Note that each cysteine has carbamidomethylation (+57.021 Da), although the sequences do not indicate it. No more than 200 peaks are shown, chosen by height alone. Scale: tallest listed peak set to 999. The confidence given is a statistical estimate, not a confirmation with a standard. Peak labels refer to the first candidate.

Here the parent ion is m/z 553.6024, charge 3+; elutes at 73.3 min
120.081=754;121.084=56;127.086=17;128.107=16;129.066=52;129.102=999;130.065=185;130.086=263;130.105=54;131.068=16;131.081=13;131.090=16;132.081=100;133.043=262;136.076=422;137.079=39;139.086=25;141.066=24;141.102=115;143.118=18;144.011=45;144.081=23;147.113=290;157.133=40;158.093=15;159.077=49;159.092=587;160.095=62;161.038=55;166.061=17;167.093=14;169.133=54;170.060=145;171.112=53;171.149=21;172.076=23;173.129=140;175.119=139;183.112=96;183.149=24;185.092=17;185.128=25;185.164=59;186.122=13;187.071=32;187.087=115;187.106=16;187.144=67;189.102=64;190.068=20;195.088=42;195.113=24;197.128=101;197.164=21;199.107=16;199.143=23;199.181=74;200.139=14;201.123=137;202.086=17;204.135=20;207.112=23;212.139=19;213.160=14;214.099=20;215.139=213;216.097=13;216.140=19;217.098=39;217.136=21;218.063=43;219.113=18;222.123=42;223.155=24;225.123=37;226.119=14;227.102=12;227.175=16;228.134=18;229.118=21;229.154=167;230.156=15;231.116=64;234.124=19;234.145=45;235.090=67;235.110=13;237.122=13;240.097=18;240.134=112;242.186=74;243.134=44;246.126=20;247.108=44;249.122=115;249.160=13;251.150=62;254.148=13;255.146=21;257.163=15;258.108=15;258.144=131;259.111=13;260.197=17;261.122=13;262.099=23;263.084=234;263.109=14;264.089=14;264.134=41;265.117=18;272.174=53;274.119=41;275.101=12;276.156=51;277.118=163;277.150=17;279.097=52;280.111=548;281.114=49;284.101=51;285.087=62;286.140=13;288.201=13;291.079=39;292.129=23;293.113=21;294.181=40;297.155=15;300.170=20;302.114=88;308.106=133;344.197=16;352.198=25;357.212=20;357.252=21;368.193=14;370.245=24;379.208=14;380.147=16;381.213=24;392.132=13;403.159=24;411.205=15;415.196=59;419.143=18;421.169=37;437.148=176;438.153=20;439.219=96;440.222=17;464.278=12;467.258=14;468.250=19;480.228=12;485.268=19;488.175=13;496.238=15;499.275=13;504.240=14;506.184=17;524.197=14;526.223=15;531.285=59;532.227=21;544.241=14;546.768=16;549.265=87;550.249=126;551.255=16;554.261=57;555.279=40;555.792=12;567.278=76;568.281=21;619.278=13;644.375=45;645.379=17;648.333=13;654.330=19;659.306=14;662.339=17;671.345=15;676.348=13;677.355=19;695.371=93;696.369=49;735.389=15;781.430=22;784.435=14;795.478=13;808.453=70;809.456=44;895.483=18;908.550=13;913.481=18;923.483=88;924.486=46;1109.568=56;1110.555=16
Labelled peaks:
y1: 147.11
y2: 276.16
y3: 439.22
y4: 567.28
y5: 695.37
y6: 808.45
y7: 923.48
y8: 1109.57
y8^2: 555.28
y10^2: 676.35
b2: 308.11
b3: 437.15
b8^2: 546.77
y1-H2O: 129.10
y1-NH3: 130.09
y2-H2O: 258.14
y4-H2O: 549.27
y4-NH3: 550.25
y5-H2O: 677.36
b3-H2O: 419.14
b4-H2O: 532.23
a1: 133.04
a2: 280.11
DL-CO internal: 201.12
EL-CO internal: 215.14
EL-H2O internal: 225.12
DL internal: 229.12
LK internal: 242.19
EL internal: 243.13
FE-CO internal: 249.12
KQ internal: 257.16
QY-CO internal: 264.13
YE-CO internal: 265.12
LW-CO internal: 272.17
WD-CO internal: 274.12
YE-H2O internal: 275.10
FE internal: 277.12
QY internal: 292.13
YE internal: 293.11
LW internal: 300.17
WD internal: 302.11
DLK internal: 357.21
LKQ internal: 370.25
QYE-H2O internal: 403.16
LWD internal: 415.20
QYE internal: 421.17
DLKQ internal: 485.27
ELWD internal: 544.24
immonium F: 120.08
immonium Y: 136.08
immonium W: 159.09
immonium F 13C: 121.08
y1-H2O 13C: 130.11
immonium Y 13C: 137.08
immonium W 13C: 160.10
EL-CO internal 13C: 216.14
a2 13C: 281.11
b3 13C: 438.15
y3 13C: 440.22
y4-NH3 13C: 551.26
y4 13C: 568.28
y5 13C: 696.37
y6 13C: 809.46
y7 13C: 924.49
Rank 1: CFELWDLKQYEK
Confidence in the match: near certain
Modifications: only the fixed ones
Formula: C77H111N17O22S
Calculated monoisotopic mass: 1657.7810 Da
Precursor error: +2.6 ppm
Cleavages seen: 10 of 11
Species: Treponema denticola
Precursor neutral mass: 1657.785 Da

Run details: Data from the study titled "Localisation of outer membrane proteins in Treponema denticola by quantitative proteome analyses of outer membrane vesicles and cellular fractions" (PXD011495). Species: Treponema denticola ATCC 35405. Sample details: strain: ATCC 35405. The protein sample was treated with trypsin for digestion. Instrument used: Q Exactive.